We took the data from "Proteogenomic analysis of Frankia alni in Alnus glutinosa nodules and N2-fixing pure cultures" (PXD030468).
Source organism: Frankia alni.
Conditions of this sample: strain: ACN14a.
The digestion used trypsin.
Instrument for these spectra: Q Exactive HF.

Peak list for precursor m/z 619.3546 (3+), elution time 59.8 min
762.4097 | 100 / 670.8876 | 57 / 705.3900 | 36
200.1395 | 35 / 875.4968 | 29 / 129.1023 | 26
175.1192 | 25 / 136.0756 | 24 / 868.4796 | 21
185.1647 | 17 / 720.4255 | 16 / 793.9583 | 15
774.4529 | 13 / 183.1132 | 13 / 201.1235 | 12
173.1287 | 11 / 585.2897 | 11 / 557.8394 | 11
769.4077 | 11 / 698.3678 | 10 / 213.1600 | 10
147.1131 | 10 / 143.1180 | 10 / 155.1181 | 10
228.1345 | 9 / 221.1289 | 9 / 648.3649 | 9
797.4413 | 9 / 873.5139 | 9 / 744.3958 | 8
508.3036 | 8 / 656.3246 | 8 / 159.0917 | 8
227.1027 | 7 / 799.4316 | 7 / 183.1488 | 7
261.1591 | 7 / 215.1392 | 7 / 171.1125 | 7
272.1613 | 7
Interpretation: IVNEELVAILGGGTTTLR (firm)
Modified residues: none
Chemical formula: C81H142N22O27
Theoretical neutral mass: 1855.0415 Da
Mass error: +0.3 ppm
Matched intensity: 48%
Bonds covered: 10 of 17
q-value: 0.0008
Species: Frankia alni
Residues whose order the peaks leave open: I1-V2, N3-E5, G13-L17
Interpreted peaks: 143.1180 is VA-CO internal, 171.1125 is VA internal, 175.1192 is y1, 185.1647 is a2, 213.1600 is b2, 215.1392 is TL internal, 228.1345 is LGG internal, 585.2897 is b5, 648.3649 is y6, 698.3678 is b6, 705.3900 is y7, 744.3958 is y8-H2O, 762.4097 is y8, 797.4413 is b7, 868.4796 is b8, 875.4968 is y9